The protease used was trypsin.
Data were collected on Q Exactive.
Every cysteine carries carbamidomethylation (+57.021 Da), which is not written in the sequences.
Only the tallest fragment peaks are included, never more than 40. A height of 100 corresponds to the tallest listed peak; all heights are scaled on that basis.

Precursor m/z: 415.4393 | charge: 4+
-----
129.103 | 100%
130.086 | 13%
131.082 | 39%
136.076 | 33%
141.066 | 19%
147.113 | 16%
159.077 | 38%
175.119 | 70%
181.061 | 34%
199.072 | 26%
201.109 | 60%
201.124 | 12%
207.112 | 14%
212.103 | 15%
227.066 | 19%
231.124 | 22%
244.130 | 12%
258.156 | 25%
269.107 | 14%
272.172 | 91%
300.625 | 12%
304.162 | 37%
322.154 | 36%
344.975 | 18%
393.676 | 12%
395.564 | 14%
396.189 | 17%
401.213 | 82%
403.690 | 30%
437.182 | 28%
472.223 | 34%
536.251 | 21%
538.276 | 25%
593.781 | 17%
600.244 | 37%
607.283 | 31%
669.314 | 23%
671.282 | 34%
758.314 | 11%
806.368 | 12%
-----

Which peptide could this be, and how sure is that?
EDDLDKHHMHPER, almost certain

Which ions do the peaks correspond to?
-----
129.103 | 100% n/a
130.086 | 13% n/a
131.082 | 39% n/a
136.076 | 33% n/a
141.066 | 19% n/a
147.113 | 16% n/a
159.077 | 38% n/a
175.119 | 70% y1
181.061 | 34% n/a
199.072 | 26% n/a
201.109 | 60% y3++
201.124 | 12% n/a
207.112 | 14% n/a
212.103 | 15% n/a
227.066 | 19% b2-H2O
231.124 | 22% n/a
244.130 | 12% n/a
258.156 | 25% n/a
269.107 | 14% n/a
272.172 | 91% n/a
300.625 | 12% n/a
304.162 | 37% y2
322.154 | 36% n/a
344.975 | 18% n/a
393.676 | 12% n/a
395.564 | 14% n/a
396.189 | 17% y9+++
401.213 | 82% y3
403.690 | 30% y6++
437.182 | 28% n/a
472.223 | 34% y7++
536.251 | 21% n/a
538.276 | 25% y4
593.781 | 17% y9++
600.244 | 37% n/a
607.283 | 31% n/a
669.314 | 23% y5
671.282 | 34% n/a
758.314 | 11% n/a
806.368 | 12% y6
-----